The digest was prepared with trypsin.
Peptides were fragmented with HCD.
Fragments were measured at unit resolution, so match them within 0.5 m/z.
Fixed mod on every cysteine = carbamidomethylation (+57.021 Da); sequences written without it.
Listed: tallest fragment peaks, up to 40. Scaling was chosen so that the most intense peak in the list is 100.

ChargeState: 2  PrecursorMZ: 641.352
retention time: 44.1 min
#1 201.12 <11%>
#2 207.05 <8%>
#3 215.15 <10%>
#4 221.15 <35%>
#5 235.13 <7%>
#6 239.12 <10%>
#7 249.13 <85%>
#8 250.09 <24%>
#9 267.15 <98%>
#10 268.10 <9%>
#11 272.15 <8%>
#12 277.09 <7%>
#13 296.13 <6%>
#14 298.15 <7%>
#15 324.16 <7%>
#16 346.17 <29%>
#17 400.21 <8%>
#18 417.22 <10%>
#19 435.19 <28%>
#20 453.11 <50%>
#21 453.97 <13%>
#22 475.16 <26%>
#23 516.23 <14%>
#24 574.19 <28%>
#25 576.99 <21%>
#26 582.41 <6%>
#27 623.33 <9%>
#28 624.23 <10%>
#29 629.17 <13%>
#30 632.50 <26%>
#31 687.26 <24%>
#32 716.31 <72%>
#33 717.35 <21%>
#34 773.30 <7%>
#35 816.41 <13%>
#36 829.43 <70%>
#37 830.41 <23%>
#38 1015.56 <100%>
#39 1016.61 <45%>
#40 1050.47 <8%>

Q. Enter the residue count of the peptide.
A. 10 residues.

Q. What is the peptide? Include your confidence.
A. EHWISIVLER, 99%

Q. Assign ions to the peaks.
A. 239.12 [a2]; 249.13 [b2-H2O]; 267.15 [b2]; 400.21 [y3-NH3]; 417.22 [y3]; 435.19 [b3-H2O]; 453.11 [b3]; 453.97 [b3 13C]; 516.23 [y4]; 576.99 [y9^2]; 632.50 [p-H2O^2]; 716.31 [y6]; 717.35 [y6 13C]; 829.43 [y7]; 830.41 [y7 13C]; 1015.56 [y8]; 1016.61 [y8 13C]